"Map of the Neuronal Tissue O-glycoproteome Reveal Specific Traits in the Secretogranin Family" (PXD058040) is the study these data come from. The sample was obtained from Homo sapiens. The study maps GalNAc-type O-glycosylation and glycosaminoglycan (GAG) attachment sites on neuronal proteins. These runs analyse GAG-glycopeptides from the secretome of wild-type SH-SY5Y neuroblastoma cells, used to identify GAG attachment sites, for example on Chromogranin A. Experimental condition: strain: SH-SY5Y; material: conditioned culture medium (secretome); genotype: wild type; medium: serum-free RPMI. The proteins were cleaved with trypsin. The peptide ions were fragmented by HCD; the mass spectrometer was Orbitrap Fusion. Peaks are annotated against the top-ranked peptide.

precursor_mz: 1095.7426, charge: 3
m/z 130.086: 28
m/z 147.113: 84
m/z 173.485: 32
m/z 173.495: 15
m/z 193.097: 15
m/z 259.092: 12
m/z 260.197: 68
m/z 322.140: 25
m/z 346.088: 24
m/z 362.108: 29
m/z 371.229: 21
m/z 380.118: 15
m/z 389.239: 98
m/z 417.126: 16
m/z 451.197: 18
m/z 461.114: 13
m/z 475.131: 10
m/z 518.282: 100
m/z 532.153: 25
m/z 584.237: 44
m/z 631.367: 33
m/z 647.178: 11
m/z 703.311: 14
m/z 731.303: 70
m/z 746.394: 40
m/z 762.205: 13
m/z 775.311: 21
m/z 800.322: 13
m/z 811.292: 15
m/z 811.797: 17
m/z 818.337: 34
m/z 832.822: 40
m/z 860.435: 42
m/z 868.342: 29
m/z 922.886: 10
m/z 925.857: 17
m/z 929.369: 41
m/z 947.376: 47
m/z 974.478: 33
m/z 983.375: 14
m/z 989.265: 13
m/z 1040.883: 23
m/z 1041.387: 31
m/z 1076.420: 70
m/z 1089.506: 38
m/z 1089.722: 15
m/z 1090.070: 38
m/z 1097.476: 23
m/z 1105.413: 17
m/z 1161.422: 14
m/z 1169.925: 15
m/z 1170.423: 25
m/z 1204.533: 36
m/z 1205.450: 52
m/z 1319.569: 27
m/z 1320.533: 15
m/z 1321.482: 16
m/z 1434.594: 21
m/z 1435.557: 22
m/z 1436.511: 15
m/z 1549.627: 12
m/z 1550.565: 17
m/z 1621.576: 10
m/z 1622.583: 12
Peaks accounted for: 147.113 is y1 +K, 260.197 is y2 +L, 389.239 is y3 +E, 518.282 is y4 +E, 631.367 is y5 +L, 746.394 is y6 +D, 860.435 is y7 +N, 974.478 is y8 +N, 1089.506 is y9 +D, 1204.533 is y10 +D, 1319.569 is y11 +D, 1434.594 is y12 +D, 1549.627 is y13 +D, 775.311 is y13 2+, 832.822 is y14 2+ +D, 868.342 is y15 2+ +A, 925.857 is y16 2+ +D, 983.375 is y17 2+ +D, 1040.883 is y18 2+ +D, 1105.413 is y19 2+ +E, 1169.925 is y20 2+ +E, 322.140 is b2 +[+57.0215]-YT, 584.237 is b4 +FD, 731.303 is b5 +F, 818.337 is b6 +S, 947.376 is b7 +E, 1076.420 is b8 +E, 1621.576 is b13, 130.086 is y1-NH3, 371.229 is y3-H2O, 1161.422 is y20-NH3 2+, 451.197 is b3-H2O, 800.322 is b6-H2O, 929.369 is b7-H2O, 193.097 is a1, 703.311 is a5, 1090.070 is prec-NH3 3+, 259.092 is internal EE, 346.088 is internal DDD, 417.126 is internal DDDA, 461.114 is internal DDDD, 475.131 is internal EDDD, 1041.387 is y18 2+ isotope, 1170.423 is y20 2+ isotope, 1622.583 is b13 isotope
Likeliest peptide: [+57.0215]-YTFDFSEEEDDDADDDDDDNNDLEELK
Match confidence: 65%
Competing matches: other, probability 35%
Observed mass: 3284.206 Da